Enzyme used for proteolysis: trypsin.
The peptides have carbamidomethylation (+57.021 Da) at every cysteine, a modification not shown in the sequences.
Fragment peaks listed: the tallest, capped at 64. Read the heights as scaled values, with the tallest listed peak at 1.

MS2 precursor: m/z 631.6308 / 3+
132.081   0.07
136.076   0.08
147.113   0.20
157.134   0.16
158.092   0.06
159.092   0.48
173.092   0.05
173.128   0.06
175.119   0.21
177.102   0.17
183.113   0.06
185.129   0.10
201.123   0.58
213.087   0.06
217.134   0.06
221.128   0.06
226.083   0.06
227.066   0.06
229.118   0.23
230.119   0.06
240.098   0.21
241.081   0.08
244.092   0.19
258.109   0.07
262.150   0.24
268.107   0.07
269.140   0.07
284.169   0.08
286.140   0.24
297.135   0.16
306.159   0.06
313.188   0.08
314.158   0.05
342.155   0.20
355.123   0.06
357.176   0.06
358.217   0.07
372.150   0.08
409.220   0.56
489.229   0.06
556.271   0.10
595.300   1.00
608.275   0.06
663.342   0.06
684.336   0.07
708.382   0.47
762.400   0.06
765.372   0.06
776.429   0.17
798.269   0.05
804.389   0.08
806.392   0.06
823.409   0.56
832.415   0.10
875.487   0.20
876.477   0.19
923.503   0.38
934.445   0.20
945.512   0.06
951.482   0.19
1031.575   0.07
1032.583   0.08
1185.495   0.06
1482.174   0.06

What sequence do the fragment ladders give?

Precursor neutral mass is 1891.871 Da (m/z 631.6308, charge state 3+).

Reading the y ions from the C-terminus, with water plus a proton (19.018) as the start:
y1 175.119: +156.101 = R
y2 262.150: +87.031 = S
y3 409.220: +147.070 = F
y4 595.300: +186.080 = W
y5 708.382: +113.082 = L/I
y6 823.409: +115.027 = D
y7 951.482: +128.073 = Q
Delta mass, final y ion to intact peptide (MH+): 941.40 = residues not identified by this step

The b ions, taken from the N-terminus, build up from a proton (1.007):
b2 185.129: +184.122 = perhaps A + L/I (order unknown)
b3 313.188: +128.059 = Q
b5 556.271: +243.083 = perhaps D + Q, or E + N, or G + W (order unknown)
b6 684.336: +128.065 = Q
b(n) 1185.495: +501.159 = residues not identified by this step

Across the two ladders, b 684.336 to the complement of y 951.482: 258.07 = maybe E + E

Sequence with mass gaps: (184.122 Da)Q(243.083 Da)Q(258.07 Da)QDLWFSR. Each L may be isoleucine.

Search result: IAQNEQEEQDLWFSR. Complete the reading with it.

IA weighs 184.121, for the gap of 184.122.
NE weighs 243.086, for the gap of 243.083.
EE weighs 258.085, for the gap of 258.07.
The peptide's calculated mass is 1891.870 Da.

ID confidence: high
Fragment matches:
595.300 y4
201.123 int. DL-CO
823.409 y6
409.220 y3
159.092 immonium W
708.382 y5
262.150 y2
229.118 int. DL
175.119 y1
240.098 int. EQ-H2O
934.445 y7-NH3
951.482 y7
244.092 int. NE
157.134 a2
185.129 b2
556.271 b5
313.188 b3
372.150 int. QNE
684.336 b6
258.109 int. EQ
226.083 int. NE-H2O
357.176 int. QDL
158.092 y1-NH3
806.392 y6-NH3
1185.495 b10